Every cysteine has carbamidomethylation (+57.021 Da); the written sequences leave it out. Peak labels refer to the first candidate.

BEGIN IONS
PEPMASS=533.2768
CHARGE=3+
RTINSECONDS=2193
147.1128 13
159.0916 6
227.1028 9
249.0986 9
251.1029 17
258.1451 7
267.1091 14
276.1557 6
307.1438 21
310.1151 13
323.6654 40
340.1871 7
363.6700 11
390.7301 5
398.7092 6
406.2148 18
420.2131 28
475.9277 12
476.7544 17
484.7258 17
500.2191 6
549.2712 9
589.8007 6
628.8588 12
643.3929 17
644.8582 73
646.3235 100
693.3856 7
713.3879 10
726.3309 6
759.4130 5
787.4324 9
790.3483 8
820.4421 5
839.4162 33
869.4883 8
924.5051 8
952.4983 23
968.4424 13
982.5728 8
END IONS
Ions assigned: y1 = 147.1128 | y2 = 307.1438 | y4 = 549.2712 | y5 = 646.3235 | y5^2 = 323.6654 | y6 = 759.4130 | y10^2 = 644.8582 | y11^2 = 713.3879 | y11^3 = 475.9277 | b2 = 310.1151 | b5 = 726.3309 | b5^2 = 363.6700 | b6 = 839.4162 | b6^2 = 420.2131 | b7 = 952.4983 | b7^2 = 476.7544 | b9^2 = 589.8007 | a7 = 924.5051 | int. PE = 227.1028 | int. IPE = 340.1871 | int. PELC = 500.2191 | int. PRYLI = 643.3929
Ranked matches:
1) (carb)-EHPRYLIPELCK - 85%
PTMs: carbamylation on the N-terminus
Formula: C71H112N20O20S
Monoisotopic mass: 1596.8082 Da
Explained intensity: 73%
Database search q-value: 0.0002
Protein's organism: Homo sapiens
Observed mass: 1596.809 Da

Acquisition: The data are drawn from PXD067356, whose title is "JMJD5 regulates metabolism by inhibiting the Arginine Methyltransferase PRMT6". Species in the dataset: Homo sapiens and Mus musculus. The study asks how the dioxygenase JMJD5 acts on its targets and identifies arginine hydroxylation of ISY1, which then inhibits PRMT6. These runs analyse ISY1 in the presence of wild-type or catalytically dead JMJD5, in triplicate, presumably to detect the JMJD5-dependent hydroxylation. Experimental condition: genotype: JMJD5 wild type. The peptides come from proteins digested with trypsin. The measurements used Orbitrap Fusion Lumos as the mass spectrometer and HCD for fragmentation.